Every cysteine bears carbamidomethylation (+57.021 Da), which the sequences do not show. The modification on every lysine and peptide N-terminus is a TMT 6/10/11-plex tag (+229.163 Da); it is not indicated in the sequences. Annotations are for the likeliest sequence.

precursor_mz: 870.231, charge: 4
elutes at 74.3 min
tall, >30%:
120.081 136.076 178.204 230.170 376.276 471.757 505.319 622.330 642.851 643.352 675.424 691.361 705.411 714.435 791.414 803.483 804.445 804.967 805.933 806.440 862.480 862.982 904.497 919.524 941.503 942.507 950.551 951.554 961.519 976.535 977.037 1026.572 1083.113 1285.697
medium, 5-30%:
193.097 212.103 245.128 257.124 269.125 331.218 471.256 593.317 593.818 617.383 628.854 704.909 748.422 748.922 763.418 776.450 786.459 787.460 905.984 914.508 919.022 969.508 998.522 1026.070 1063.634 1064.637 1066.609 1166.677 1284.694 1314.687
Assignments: 376.28 is y1+, 617.38 is y4+, 714.44 is y5+, 1066.61 is y9+, 704.91 is y12++, 804.97 is y14++, 862.48 is y15++, 919.02 is y16++, 976.54 is y17++, 1026.07 is y18++, 331.22 is b1+, 791.41 is b5+, 904.50 is b6+, 961.52 is b7+, 1314.69 is b11+, 951.55 is y8-H2O+, 763.42 is a5+, 257.12 is int. NAA, 269.13 is int. GPN, 120.08 is immonium F, 230.17 is intact tag, 705.41 is y12++ M+1, 862.98 is y15++ M+1, 919.52 is y16++ M+1, 977.04 is y17++ M+1
Sequence: TPESFLGPNAALVDLDSLVSRPGPTPPGSK - 99%
Modified residues: only the fixed ones | Monoisotopic mass: 3476.8921 Da | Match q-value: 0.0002 | Species: Mus musculus
Looks chimeric with: EFANIHPFVPLDQAQGYQQLFQGLEK [z=4] - 505.32 is y2+, 675.42 is y4+, 691.36 is b4+, 803.48 is y5+, 804.45 is b5+, 941.50 is b6+, 950.55 is y6+, 1063.63 is y7+, 1284.69 is b9+

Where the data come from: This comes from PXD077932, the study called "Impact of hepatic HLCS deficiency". Material from Mus musculus was analysed. Experimental condition: run type: fraction series; material: liver; genotype: Hlcs floxed; time: 24 h fasted; tmt mix: eGFP-injected control and iCre-injected Hlcs liver knockout; fraction: 10. Protein cleavage by trypsin. The instrument was Orbitrap Fusion Lumos, and the fragmentation method was HCD.